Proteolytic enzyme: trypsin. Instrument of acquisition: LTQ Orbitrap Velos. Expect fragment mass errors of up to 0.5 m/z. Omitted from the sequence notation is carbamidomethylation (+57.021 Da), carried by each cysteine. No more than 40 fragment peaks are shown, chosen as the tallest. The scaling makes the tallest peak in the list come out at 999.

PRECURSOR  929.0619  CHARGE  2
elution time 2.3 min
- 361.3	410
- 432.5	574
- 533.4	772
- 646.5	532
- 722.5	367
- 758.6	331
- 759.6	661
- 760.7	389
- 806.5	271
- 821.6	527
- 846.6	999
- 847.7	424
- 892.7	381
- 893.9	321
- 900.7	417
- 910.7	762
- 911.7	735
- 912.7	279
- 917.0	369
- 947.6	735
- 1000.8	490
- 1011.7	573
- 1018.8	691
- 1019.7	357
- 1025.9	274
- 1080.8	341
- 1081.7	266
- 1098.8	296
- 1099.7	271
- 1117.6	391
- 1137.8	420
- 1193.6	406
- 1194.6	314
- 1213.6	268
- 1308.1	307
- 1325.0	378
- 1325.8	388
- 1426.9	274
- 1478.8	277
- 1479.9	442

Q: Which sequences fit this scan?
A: TVLAELLVATSLLTATLK (99%)

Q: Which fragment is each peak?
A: 361.3 = y3 | 432.5 = y4 | 533.4 = y5 | 646.5 = y6 | 759.6 = y7 | 846.6 = y8 | 947.6 = y9 | 1018.8 = y10 | 910.7 = b9 | 1011.7 = b10 | 1098.8 = b11 | 1325.0 = b13 | 722.5 = b7-18 | 821.6 = b8-18 | 892.7 = b9-18 | 1080.8 = b11-18 | 760.7 = y7+i | 847.7 = y8+i | 1019.7 = y10+i | 1081.7 = b11-18+i | 1325.8 = b13+i

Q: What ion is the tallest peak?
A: The annotation at m/z 846.6 is y8, which stands for the last 8 residues (SLLTATLK), charge 1+.

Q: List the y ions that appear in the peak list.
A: y3, y4, y5, y6, y7, y8, y9 and y10.

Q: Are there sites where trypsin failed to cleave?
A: Zero.